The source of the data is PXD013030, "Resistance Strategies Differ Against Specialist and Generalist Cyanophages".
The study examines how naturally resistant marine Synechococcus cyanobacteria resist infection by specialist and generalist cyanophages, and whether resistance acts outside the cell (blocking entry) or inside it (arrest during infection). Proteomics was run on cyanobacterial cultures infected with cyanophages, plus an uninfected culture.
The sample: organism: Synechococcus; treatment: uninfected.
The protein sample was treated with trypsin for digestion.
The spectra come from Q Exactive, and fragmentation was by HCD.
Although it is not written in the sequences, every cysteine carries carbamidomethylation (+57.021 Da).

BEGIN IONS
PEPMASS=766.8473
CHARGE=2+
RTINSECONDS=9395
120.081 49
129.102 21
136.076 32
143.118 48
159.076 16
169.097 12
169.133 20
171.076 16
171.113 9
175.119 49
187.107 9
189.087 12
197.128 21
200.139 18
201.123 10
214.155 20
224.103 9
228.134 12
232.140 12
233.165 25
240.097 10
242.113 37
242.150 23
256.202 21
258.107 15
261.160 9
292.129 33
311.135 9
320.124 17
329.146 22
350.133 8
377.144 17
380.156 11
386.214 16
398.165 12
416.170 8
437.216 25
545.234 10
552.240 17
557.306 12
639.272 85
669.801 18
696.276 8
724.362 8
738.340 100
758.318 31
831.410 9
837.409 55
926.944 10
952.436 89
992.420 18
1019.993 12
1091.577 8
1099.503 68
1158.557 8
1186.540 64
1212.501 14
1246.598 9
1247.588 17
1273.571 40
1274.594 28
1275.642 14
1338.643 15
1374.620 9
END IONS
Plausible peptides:
- ASTSSFDVVSDFDR (0.99)
PTMs: none
Elemental formula: C65H97N17O26
Monoisotopic mass: 1531.6791 Da
Mass error: +0.6 ppm
Intensity explained: 53%
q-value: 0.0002
Measured neutral mass: 1531.680 Da
Order not shown by the fragments: A1-S2, F12-D13
Peak labels: 175.119 -> y1; 437.216 -> y3; 552.240 -> y4; 639.272 -> y5; 738.340 -> y6; 837.409 -> y7; 952.436 -> y8; 1099.503 -> y9; 1186.540 -> y10; 1273.571 -> y11; 1374.620 -> y12; 159.076 -> b2; 696.276 -> b7; 242.113 -> b3-H2O; 329.146 -> b4-H2O; 169.097 -> VS-H2O internal; 171.076 -> ST-H2O internal; 187.107 -> VS internal; 189.087 -> ST internal; 350.133 -> SFD internal; 120.081 -> imm. F